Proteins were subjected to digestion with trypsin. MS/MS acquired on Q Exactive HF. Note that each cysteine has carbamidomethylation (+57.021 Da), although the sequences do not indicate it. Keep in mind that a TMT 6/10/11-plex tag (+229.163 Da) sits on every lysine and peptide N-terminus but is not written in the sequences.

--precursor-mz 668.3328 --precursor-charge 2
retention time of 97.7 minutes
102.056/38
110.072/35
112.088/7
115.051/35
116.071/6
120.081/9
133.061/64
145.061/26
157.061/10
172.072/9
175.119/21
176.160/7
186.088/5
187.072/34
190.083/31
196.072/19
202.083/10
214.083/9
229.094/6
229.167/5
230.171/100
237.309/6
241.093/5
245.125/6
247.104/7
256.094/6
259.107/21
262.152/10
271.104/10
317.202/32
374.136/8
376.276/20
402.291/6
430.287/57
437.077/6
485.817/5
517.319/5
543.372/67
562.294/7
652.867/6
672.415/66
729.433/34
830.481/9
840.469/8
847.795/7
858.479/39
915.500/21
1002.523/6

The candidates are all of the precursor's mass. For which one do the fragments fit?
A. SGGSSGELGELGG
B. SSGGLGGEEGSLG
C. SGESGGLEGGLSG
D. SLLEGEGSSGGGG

It is D, SLLEGEGSSGGGG.

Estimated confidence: confident, 99%
Assignments: 102.056 [immonium E]; 115.051 [y2-H2O+]; 133.061 [y2+]; 145.061 [internal-GS]; 172.072 [y3-H2O+]; 187.072 [internal-EG]; 190.083 [y3+]; 202.083 [internal-SGG]; 229.094 [y4-H2O+]; 230.171 [cleaved tag]; 247.104 [y4+]; 317.202 [b1+]; 402.291 [a2+]; 430.287 [b2+]; 543.372 [b3+]; 672.415 [b4+]; 729.433 [b5+]; 830.481 [a6+]; 840.469 [b6-H2O+]; 858.479 [b6+]; 915.500 [b7+]